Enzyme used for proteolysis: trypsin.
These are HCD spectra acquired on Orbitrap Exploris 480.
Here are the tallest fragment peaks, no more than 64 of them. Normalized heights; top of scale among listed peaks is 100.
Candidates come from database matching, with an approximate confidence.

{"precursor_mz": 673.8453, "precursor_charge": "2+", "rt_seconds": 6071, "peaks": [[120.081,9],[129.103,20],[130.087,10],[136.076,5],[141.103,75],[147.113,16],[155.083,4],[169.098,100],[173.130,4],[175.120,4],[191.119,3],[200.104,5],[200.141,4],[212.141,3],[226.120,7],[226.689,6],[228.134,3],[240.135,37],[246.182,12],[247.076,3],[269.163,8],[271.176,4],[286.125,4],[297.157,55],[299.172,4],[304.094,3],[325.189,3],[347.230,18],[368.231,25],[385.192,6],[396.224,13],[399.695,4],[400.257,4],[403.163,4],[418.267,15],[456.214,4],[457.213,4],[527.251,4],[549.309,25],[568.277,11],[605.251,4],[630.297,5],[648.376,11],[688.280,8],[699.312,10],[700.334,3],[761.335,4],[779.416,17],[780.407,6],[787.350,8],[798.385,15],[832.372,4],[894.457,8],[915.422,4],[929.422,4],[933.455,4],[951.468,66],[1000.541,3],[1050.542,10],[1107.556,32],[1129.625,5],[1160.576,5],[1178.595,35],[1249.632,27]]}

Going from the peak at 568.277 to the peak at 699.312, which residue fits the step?
Here the gap is 131.035, a match for methionine (M) with its residue mass of 131.040.

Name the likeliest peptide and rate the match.
PAAGVGDMVMATVK
Match probability: 99%
Other candidates: none

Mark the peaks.
129.10  y1-H2O
130.09  y1-NH3
141.10  a2
147.11  y1
169.10  b2
200.10  int(AAG)
212.14  a3
228.13  int(AGV)
240.14  b3
246.18  y2
247.08  int(DM)
269.16  a4
297.16  b4
299.17  int(AAGV)
304.09  int(GDM)
347.23  y3
368.23  a5
396.22  b5
400.26  y4-H2O
403.16  int(VGDM)
418.27  y4
549.31  y5
568.28  b7
648.38  y6
699.31  b8
779.42  y7
798.39  b9
929.42  b10
933.46  y9-H2O
951.47  y9
1050.54  y10
1107.56  y11
1160.58  y12-H2O
1178.60  y12
1249.63  y13

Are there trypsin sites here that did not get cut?
Count: 0.

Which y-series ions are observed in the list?
y1, y2, y3, y4, y5, y6, y7, y9, y10, y11, y12 and y13.